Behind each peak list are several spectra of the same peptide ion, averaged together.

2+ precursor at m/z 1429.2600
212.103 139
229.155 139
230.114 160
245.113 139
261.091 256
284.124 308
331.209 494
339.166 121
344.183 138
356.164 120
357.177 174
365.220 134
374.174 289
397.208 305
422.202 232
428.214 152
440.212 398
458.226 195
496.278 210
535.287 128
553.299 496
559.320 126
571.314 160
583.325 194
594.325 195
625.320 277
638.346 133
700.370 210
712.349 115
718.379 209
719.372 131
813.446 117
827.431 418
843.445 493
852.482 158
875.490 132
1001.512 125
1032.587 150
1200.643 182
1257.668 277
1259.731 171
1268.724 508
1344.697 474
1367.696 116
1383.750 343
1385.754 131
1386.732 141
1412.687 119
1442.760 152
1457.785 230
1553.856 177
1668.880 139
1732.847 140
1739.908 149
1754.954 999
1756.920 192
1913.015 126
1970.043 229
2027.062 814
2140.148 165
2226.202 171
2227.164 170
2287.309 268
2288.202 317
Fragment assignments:
int(QT-18)	212.103
int(QT)	230.114
y3	331.209
b3-18	339.166
b3	357.177
b4-18	440.212
b4	458.226
b5-18	553.299
y5	559.320
b5	571.314
b6-18	700.370
b6	718.379
b6+i	719.372
b7-18	813.446
b12	1200.643
y12	1257.668
y13	1344.697
y14	1457.785
y15-17	1553.856
b18	1754.954
y19	1913.015
y20	1970.043
y21	2027.062
y22	2140.148
Putative IDs:
  EVQTIFIGGGTPSLLSGPAMQTLLDGVR - very strong
Calculated mass: 2856.5055 Da; Backbone bonds with an ion: 14 of 27; Order taken from the database: E1-Q3, G10-P12, S13-L14, G17-P18, A19-L23, L24-D25, G26-R28

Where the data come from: Taxon: Escherichia coli. The data were collected using HCD fragmentation.